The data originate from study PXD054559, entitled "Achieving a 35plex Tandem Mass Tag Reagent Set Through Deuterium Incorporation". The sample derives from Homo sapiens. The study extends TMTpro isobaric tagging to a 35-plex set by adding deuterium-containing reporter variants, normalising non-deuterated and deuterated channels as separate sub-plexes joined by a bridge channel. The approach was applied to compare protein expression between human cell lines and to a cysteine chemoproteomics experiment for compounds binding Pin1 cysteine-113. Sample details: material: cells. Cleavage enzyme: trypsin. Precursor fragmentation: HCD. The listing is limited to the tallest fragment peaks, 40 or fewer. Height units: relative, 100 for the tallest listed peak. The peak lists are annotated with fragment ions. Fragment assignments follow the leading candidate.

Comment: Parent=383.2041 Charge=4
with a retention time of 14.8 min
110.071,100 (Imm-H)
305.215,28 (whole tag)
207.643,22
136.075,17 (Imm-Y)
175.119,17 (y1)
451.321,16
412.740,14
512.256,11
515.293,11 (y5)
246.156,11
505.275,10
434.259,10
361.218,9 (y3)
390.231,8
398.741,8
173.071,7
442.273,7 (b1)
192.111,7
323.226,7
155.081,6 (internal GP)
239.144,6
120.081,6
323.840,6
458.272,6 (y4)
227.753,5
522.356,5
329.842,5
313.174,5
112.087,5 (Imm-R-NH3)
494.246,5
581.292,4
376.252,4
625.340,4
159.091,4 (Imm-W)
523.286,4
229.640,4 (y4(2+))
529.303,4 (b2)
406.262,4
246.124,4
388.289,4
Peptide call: (+304.21)-HSWYHGPVSR
Conf.: near certain, 99%
Modifications: a TMTpro tag on the N-terminus; Theoretical neutral mass: 1528.7860 Da; Mass error: +0.9 ppm; Matched intensity: 52%; Residues whose order the peaks leave open: W3-H5, V8-S9